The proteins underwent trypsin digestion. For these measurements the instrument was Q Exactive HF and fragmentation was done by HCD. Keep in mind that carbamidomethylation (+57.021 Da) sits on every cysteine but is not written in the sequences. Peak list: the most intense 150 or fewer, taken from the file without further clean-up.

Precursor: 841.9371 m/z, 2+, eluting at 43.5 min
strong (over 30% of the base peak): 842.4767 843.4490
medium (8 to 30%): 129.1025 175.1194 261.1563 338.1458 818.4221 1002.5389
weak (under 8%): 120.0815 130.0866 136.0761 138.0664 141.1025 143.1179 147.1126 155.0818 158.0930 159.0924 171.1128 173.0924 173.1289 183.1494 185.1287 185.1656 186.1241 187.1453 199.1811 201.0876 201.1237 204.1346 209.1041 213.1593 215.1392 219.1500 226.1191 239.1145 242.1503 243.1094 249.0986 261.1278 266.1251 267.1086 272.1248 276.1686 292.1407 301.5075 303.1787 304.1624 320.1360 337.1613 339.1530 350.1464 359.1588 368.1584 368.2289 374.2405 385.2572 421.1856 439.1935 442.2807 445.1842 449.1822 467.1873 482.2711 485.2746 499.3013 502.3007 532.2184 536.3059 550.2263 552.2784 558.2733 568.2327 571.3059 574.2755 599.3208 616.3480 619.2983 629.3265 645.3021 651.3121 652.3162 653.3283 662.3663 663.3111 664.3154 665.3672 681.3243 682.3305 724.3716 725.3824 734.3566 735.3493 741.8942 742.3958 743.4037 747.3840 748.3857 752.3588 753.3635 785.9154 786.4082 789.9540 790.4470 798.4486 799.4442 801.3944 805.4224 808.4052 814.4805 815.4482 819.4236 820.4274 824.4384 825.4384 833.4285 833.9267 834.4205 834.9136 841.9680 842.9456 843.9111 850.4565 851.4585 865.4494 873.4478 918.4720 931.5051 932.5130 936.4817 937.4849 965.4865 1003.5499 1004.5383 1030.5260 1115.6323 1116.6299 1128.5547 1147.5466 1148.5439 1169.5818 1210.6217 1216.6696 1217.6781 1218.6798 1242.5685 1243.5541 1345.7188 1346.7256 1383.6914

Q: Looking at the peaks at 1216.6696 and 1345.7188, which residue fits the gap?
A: Subtraction gives 129.0492, which matches the residue mass of glutamate (E) (129.0426).

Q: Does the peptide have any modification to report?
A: None to report.

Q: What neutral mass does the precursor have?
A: With 1.00728 as the proton mass, (m/z − 1.00728) × 2 = 1681.860 Da.

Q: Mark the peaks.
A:
y1: 147.11
y2: 204.13
y3: 261.16
y4: 374.24
y5: 502.30
y6: 616.35
y7: 747.38
y8: 818.42
y9: 931.51
y10: 1002.54
y11: 1115.63
y12: 1216.67
y13: 1345.72
y14++: 741.89
b2: 201.09
b3: 338.15
b4: 467.19
b5: 568.23
b6: 681.32
b7: 752.36
b8: 865.45
b9: 936.48
y1-H2O: 129.10
y1-NH3: 130.09
y2-H2O: 186.12
y5-NH3: 485.27
y6-NH3: 599.32
y8-NH3: 801.39
b3-H2O: 320.14
b4-H2O: 449.18
b5-H2O: 550.23
b6-H2O: 663.31
b7-H2O: 734.36
b9-H2O: 918.47
a2: 173.09
a4: 439.19
a6: 653.33
precursor-NH3++: 833.43
int. LG-CO: 143.12
int. LG: 171.11
int. LA: 185.13
int. TL-CO: 187.15
int. AH: 209.10
int. TL: 215.14
int. HE-CO: 239.11
int. QL: 242.15
int. NQ: 243.11
int. HE-H2O: 249.10
int. HE: 267.11
int. HET-H2O: 350.15
int. HET: 368.16
int. AMNQ: 445.18
b6-H2O iso1: 664.32
b6 iso1: 682.33
y14++ iso1: 742.40
y7 iso1: 748.39
b7 iso1: 753.36
y8 iso1: 819.42
y8 iso2: 820.43
precursor-NH3++ iso1: 833.93
y9 iso1: 932.51
b9 iso1: 937.48
y10 iso1: 1003.55
y11 iso1: 1116.63
y12 iso1: 1217.68
y12 iso2: 1218.68
y13 iso1: 1346.73

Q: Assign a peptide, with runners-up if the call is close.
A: EAHETLAIAMNQLGGK
Confidence: high

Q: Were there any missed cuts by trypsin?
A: Zero missed sites.

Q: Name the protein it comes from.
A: Glutamate synthase large subunit (gltB, A0ABY6I6H1), residues 896 to 911.

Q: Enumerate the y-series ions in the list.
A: y1, y2, y3, y4, y5, y6, y7, y8, y9, y10, y11, y12, y13 and y14.

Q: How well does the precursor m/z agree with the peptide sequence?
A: Computed m/z 841.9302, giving +8.3 ppm error.